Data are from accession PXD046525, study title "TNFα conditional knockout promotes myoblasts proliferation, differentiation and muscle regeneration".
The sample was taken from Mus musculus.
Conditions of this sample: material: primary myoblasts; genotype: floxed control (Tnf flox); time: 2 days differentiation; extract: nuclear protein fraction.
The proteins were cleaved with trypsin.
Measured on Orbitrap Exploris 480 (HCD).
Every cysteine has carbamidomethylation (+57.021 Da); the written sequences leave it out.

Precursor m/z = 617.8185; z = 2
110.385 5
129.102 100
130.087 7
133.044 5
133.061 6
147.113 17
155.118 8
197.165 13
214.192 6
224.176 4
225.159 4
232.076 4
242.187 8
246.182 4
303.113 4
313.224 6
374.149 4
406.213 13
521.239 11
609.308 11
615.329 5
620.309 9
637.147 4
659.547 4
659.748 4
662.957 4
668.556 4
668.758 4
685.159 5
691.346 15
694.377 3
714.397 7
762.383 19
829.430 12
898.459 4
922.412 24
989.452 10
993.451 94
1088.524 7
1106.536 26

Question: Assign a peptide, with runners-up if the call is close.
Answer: KIACAAVDCVK
Est. probability: 0.99

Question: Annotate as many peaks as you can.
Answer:
147.113	y1
246.182	y2
406.213	y3
521.239	y4
620.309	y5
691.346	y6
762.383	y7
922.412	y8
993.451	y9
1106.536	y10
242.187	b2
313.224	b3
615.329	b6
714.397	b7
829.430	b8
989.452	b9
1088.524	b10
129.102	y1-H2O
130.087	y1-NH3
224.176	b2-H2O
225.159	b2-NH3
214.192	a2
609.308	precursor-NH3++
232.076	AC internal
303.113	ACA internal
374.149	ACAA internal
133.044	imm. C(cam)

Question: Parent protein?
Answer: Protein disulfide-isomerase A5 (Pdia5, Q921X9), residues 446 to 456.

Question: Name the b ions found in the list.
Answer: b2, b3, b6, b7, b8, b9 and b10.

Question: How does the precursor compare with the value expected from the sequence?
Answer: m/z calculated: 617.8178. Resulting error: +1.2 ppm.

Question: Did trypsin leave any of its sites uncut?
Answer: 1, on the C-terminal side of K1.